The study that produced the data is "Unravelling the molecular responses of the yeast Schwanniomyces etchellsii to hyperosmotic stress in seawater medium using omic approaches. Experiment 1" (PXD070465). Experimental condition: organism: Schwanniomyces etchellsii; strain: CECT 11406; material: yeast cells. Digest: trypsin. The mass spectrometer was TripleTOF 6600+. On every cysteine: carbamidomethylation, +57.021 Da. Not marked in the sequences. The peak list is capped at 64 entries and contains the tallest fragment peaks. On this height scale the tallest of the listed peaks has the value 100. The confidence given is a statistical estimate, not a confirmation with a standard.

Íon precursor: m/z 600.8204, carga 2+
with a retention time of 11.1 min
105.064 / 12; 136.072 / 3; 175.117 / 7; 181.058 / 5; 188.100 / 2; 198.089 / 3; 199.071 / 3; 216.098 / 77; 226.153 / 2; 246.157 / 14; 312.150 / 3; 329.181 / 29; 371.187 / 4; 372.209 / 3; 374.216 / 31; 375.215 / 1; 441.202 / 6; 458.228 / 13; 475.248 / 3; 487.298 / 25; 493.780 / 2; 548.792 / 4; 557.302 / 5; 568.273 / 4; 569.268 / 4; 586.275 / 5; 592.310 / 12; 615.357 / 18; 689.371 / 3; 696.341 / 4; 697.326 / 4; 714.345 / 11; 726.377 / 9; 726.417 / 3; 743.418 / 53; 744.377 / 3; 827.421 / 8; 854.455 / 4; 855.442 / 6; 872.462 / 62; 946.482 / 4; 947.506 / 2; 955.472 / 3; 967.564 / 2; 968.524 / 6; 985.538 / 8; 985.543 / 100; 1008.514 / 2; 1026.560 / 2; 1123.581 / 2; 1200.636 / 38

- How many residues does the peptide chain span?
  It has 10 residues.

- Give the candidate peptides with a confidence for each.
  SQLEQQIQAR
Estimated probability: 0.99

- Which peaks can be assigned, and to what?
  175.12 -> y1 | 246.16 -> y2 | 374.22 -> y3 | 487.30 -> y4 | 615.36 -> y5 | 743.42 -> y6 | 372.21 -> y6 2+ | 872.46 -> y7 | 985.54 -> y8 | 557.30 -> y9 2+ | 216.10 -> b2 | 329.18 -> b3 | 458.23 -> b4 | 586.28 -> b5 | 714.35 -> b6 | 827.42 -> b7 | 955.47 -> b8 | 726.38 -> y6-NH3 | 854.46 -> y7-H2O | 855.44 -> y7-NH3 | 968.52 -> y8-NH3 | 548.79 -> y9-NH3 2+ | 198.09 -> b2-H2O | 199.07 -> b2-NH3 | 312.15 -> b3-NH3 | 441.20 -> b4-NH3 | 568.27 -> b5-H2O | 569.27 -> b5-NH3 | 696.34 -> b6-H2O | 697.33 -> b6-NH3 | 1008.51 -> b9-H2O | 188.10 -> a2 | 592.31 -> p-NH3 2+ | 1200.64 -> p

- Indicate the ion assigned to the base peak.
  The ion observed at m/z 985.543 is y8. It represents the last 8 residues (LEQQIQAR), charge 1+.

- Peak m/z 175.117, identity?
  m/z 175.117 is labelled y1, which refers to the last residue (R), charge 1+.

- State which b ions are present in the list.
  b2, b3, b4, b5, b6, b7 and b8.

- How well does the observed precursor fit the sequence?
  The expected m/z is 600.8202, making the error +0.3 ppm.